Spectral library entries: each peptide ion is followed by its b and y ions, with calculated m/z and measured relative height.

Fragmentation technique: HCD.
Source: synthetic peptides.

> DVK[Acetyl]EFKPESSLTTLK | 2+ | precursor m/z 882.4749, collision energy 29
MZ=147.1128|INT=15 <y1>,
MZ=215.1026|INT=6 <b2>,
MZ=260.1969|INT=16 <y2>,
MZ=361.2445|INT=13 <y3>,
MZ=385.2082|INT=49 <b3>,
MZ=462.2922|INT=12 <y4>,
MZ=514.2507|INT=43 <b4>,
MZ=625.8531|INT=3 <y11++>,
MZ=661.3192|INT=15 <b5>,
MZ=690.3745|INT=5 <y12++>,
MZ=702.3563|INT=3 <b12++>,
MZ=749.4404|INT=5 <y7>,
MZ=775.4272|INT=37 <y13++>,
MZ=789.4141|INT=4 <b6>,
MZ=824.9614|INT=13 <y14++>,
MZ=878.4829|INT=2 <y8>,
MZ=975.5357|INT=100 <y9>,
MZ=1015.5095|INT=2 <b8>,
MZ=1102.5415|INT=3 <b9>,
MZ=1103.6306|INT=26 <y10>,
MZ=1189.5735|INT=6 <b10>,
MZ=1250.6991|INT=24 <y11>,
MZ=1302.6576|INT=3 <b11>,
MZ=1379.7417|INT=16 <y12>,
MZ=1403.7053|INT=3 <b12>,
MZ=1504.7529|INT=4 <b13>,
MZ=1549.8472|INT=3 <y13>

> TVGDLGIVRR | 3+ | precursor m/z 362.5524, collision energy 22
MZ=201.1234|INT=5 <b2>,
MZ=357.2427|INT=13 <y6++>,
MZ=414.7561|INT=1 <y7++>,
MZ=443.2669|INT=100 <y8++>,
MZ=492.8011|INT=12 <y9++>

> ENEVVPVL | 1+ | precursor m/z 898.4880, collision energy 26
MZ=231.1703|INT=2 <y2>,
MZ=244.0928|INT=11 <b2>,
MZ=328.2231|INT=90 <y3>,
MZ=373.1354|INT=34 <b3>,
MZ=427.2915|INT=24 <y4>,
MZ=472.2038|INT=100 <b4>,
MZ=571.2722|INT=61 <b5>,
MZ=668.3250|INT=5 <b6>,
MZ=767.3934|INT=6 <b7>

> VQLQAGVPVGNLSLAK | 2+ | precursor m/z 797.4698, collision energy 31
MZ=147.1128|INT=1 <y1>,
MZ=218.1499|INT=2 <y2>,
MZ=228.1343|INT=41 <b2>,
MZ=331.2340|INT=1 <y3>,
MZ=341.2183|INT=13 <b3>,
MZ=418.2660|INT=5 <y4>,
MZ=449.7715|INT=2 <y9++>,
MZ=469.2769|INT=8 <b4>,
MZ=531.3501|INT=3 <y5>,
MZ=540.3140|INT=4 <b5>,
MZ=597.3355|INT=5 <b6>,
MZ=645.3930|INT=1 <y6>,
MZ=696.4039|INT=5 <b7>,
MZ=702.4145|INT=9 <y7>,
MZ=898.5356|INT=100 <y9>,
MZ=997.6041|INT=7 <y10>,
MZ=1054.6255|INT=27 <y11>,
MZ=1125.6626|INT=23 <y12>,
MZ=1253.7212|INT=7 <y13>,
MZ=1366.8053|INT=8 <y14>

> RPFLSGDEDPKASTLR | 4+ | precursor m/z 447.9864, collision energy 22
MZ=254.1611|INT=18 <b2>,
MZ=257.6605|INT=1 <b4++>,
MZ=301.1765|INT=6 <b5++>,
MZ=386.7374|INT=77 <y7++>,
MZ=396.8667|INT=1 <y11+++>,
MZ=401.2296|INT=53 <b3>,
MZ=425.8773|INT=13 <y12+++>,
MZ=444.2509|INT=5 <y8++>,
MZ=476.2827|INT=2 <y4>,
MZ=508.7722|INT=10 <y9++>,
MZ=512.5948|INT=1 <y14+++>,
MZ=514.3137|INT=32 <b4>,
MZ=547.3198|INT=7 <y5>,
MZ=566.2856|INT=13 <y10++>,
MZ=594.7964|INT=60 <y11++>,
MZ=601.3456|INT=5 <b5>,
MZ=638.3124|INT=100 <y12++>,
MZ=658.3671|INT=1 <b6>,
MZ=675.4148|INT=1 <y6>,
MZ=694.8544|INT=3 <y13++>,
MZ=772.4676|INT=6 <y7>

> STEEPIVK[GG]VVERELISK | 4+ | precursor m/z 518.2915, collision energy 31
MZ=147.1128|INT=12 <y1>,
MZ=189.0870|INT=23 <b2>,
MZ=234.1448|INT=20 <y2>,
MZ=318.1296|INT=3 <b3>,
MZ=347.2289|INT=5 <y3>,
MZ=373.2320|INT=2 <y6++>,
MZ=437.7533|INT=4 <y7++>,
MZ=438.9295|INT=8 <y10+++>,
MZ=447.1722|INT=7 <b4>,
MZ=460.3130|INT=2 <y4>,
MZ=471.9523|INT=19 <y11+++>,
MZ=487.2875|INT=20 <y8++>,
MZ=536.8217|INT=39 <y9++>,
MZ=541.9979|INT=100 <y13+++>,
MZ=544.2249|INT=9 <b5>,
MZ=589.3555|INT=2 <y5>,
MZ=657.3090|INT=9 <b6>,
MZ=657.8906|INT=63 <y10++>,
MZ=661.7089|INT=3 <y16+++>,
MZ=707.4248|INT=74 <y11++>,
MZ=763.9669|INT=15 <y12++>,
MZ=812.4932|INT=57 <y13++>,
MZ=877.0145|INT=9 <y14++>,
MZ=973.5677|INT=2 <y8>,
MZ=1072.6361|INT=2 <y9>

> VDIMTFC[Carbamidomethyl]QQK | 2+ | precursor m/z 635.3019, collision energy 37
MZ=147.1128|INT=32 <y1>,
MZ=215.1026|INT=100 <b2>,
MZ=275.1714|INT=28 <y2>,
MZ=328.1867|INT=46 <b3>,
MZ=355.6682|INT=2 <y5++>,
MZ=403.2299|INT=20 <y3>,
MZ=459.2272|INT=3 <b4>,
MZ=563.2606|INT=85 <y4>,
MZ=710.3290|INT=61 <y5>,
MZ=811.3767|INT=99 <y6>,
MZ=942.4172|INT=58 <y7>,
MZ=1055.5012|INT=11 <y8>,
MZ=1170.5282|INT=8 <y9>

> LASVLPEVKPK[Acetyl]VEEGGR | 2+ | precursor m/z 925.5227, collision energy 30
MZ=175.1190|INT=2 <y1>,
MZ=185.1284|INT=10 <b2>,
MZ=272.1605|INT=19 <b3>,
MZ=289.1619|INT=8 <y3>,
MZ=371.2289|INT=34 <b4>,
MZ=418.2045|INT=7 <y4>,
MZ=457.2405|INT=2 <y8++>,
MZ=484.3130|INT=10 <b5>,
MZ=521.2880|INT=3 <y9++>,
MZ=547.2471|INT=2 <y5>,
MZ=683.8699|INT=56 <y12++>,
MZ=740.4119|INT=19 <y13++>,
MZ=833.4622|INT=8 <y15++>,
MZ=913.4738|INT=51 <y8>,
MZ=1041.5687|INT=20 <y9>,
MZ=1140.6372|INT=8 <y10>,
MZ=1269.6797|INT=4 <y11>,
MZ=1366.7325|INT=100 <y12>,
MZ=1479.8165|INT=4 <y13>

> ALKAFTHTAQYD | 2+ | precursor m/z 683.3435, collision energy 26
MZ=134.0448|INT=11 <y1>,
MZ=185.1284|INT=21 <b2>,
MZ=297.1081|INT=67 <y2>,
MZ=313.2234|INT=10 <b3>,
MZ=384.2605|INT=34 <b4>,
MZ=425.1667|INT=13 <y3>,
MZ=435.7452|INT=6 <b8++>,
MZ=471.2638|INT=18 <b9++>,
MZ=496.2038|INT=6 <y4>,
MZ=531.3289|INT=20 <b5>,
MZ=535.2931|INT=100 <b10++>,
MZ=591.2829|INT=85 <y10++>,
MZ=597.2515|INT=10 <y5>,
MZ=616.8248|INT=65 <b11++>,
MZ=632.3766|INT=8 <b6>,
MZ=647.8250|INT=20 <y11++>,
MZ=734.3104|INT=27 <y6>,
MZ=769.4355|INT=21 <b7>,
MZ=835.3581|INT=29 <y7>,
MZ=870.4832|INT=22 <b8>,
MZ=941.5203|INT=40 <b9>,
MZ=982.4265|INT=45 <y8>,
MZ=1053.4636|INT=90 <y9>,
MZ=1069.5789|INT=64 <b10>,
MZ=1181.5586|INT=34 <y10>